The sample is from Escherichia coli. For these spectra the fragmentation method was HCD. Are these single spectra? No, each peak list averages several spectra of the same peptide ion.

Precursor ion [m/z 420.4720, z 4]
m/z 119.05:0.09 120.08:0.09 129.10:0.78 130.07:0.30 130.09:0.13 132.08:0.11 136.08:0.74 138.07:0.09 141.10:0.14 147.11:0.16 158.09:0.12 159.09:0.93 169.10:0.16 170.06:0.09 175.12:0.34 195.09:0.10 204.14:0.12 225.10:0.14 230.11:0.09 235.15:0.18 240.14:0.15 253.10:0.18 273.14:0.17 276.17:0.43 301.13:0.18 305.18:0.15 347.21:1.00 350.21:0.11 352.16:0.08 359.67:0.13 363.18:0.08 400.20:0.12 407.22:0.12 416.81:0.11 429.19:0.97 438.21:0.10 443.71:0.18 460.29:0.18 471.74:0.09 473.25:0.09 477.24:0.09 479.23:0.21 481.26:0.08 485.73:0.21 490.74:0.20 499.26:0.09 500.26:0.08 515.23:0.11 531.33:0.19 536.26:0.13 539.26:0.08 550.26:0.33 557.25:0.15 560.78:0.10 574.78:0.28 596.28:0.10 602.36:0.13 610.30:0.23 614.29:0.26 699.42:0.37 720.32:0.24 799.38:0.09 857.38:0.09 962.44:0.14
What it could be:
1) YVHDLQSHPAALATR (confidence 99%)
Share of listed intensity explained: 38% | Backbone bonds with an ion: 9 of 14 | Order not fixed by the main ion series: Y1-H3, L5-H8
Fragment matches:
m/z 119.05:0.09 [?] 120.08:0.09 [?] 129.10:0.78 [?] 130.07:0.30 [?] 130.09:0.13 [?] 132.08:0.11 [?] 136.08:0.74 [immonium Y] 138.07:0.09 [?] 141.10:0.14 [?] 147.11:0.16 [?] 158.09:0.12 [y1-NH3] 159.09:0.93 [?] 169.10:0.16 [?] 170.06:0.09 [?] 175.12:0.34 [y1] 195.09:0.10 [?] 204.14:0.12 [?] 225.10:0.14 [?] 230.11:0.09 [?] 235.15:0.18 [a2] 240.14:0.15 [int(PAA)] 253.10:0.18 [?] 273.14:0.17 [?] 276.17:0.43 [y2] 301.13:0.18 [?] 305.18:0.15 [?] 347.21:1.00 [y3] 350.21:0.11 [y7++] 352.16:0.08 [int(VHD)] 359.67:0.13 [?] 363.18:0.08 [?] 400.20:0.12 [b3] 407.22:0.12 [?] 416.81:0.11 [?] 429.19:0.97 [?] 438.21:0.10 [?] 443.71:0.18 [?] 460.29:0.18 [y4] 471.74:0.09 [?] 473.25:0.09 [?] 477.24:0.09 [?] 479.23:0.21 [?] 481.26:0.08 [?] 485.73:0.21 [?] 490.74:0.20 [b8++] 499.26:0.09 [?] 500.26:0.08 [?] 515.23:0.11 [b4] 531.33:0.19 [y5] 536.26:0.13 [?] 539.26:0.08 [b9++] 550.26:0.33 [?] 557.25:0.15 [?] 560.78:0.10 [?] 574.78:0.28 [b10++] 596.28:0.10 [?] 602.36:0.13 [y6] 610.30:0.23 [b11++] 614.29:0.26 [?] 699.42:0.37 [y7] 720.32:0.24 [?] 799.38:0.09 [?] 857.38:0.09 [?] 962.44:0.14 [b8-H2O]